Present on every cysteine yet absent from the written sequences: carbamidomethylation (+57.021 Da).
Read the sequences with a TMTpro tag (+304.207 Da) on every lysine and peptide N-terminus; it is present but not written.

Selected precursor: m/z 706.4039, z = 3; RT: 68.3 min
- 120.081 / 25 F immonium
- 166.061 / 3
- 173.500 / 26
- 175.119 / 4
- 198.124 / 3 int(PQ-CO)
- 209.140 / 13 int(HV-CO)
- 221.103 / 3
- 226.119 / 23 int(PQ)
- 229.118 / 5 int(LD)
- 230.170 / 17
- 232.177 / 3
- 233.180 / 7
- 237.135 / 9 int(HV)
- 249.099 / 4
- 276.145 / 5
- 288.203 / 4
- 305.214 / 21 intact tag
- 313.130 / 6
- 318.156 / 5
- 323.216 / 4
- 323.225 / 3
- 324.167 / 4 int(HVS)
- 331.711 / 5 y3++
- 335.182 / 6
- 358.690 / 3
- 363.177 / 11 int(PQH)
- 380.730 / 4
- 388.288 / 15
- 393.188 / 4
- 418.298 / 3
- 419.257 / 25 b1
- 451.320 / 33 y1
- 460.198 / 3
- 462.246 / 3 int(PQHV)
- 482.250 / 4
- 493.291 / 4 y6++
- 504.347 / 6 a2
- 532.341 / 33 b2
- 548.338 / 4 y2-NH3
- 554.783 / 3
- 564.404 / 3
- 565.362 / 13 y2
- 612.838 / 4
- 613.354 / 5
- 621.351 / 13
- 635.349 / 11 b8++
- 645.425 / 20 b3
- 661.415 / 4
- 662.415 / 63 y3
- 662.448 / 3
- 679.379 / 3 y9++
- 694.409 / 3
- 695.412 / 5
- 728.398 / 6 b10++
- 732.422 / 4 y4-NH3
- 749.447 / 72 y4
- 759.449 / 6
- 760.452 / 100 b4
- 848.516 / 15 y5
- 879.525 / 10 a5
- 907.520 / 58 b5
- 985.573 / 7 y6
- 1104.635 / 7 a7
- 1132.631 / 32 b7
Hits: {"NILDFPQHVSPNK": 0.99}
PTMs: only the fixed ones
Chemical formula: C84[13C]14H155N21[15N]4O26
Calculated monoisotopic mass: 2116.1926 Da
Intensity explained: 78%
Protein: Thimet oligopeptidase (Thop1, P24155)
Residues: 80-92
Precursor neutral mass: 2116.190 Da

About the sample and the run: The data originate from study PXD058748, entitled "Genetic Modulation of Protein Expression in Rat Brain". The sample derives from Rattus norvegicus. Sample conditions: material: whole brain. Digestion was done with trypsin. Spectra were acquired by HCD fragmentation; the instrument was Orbitrap Fusion.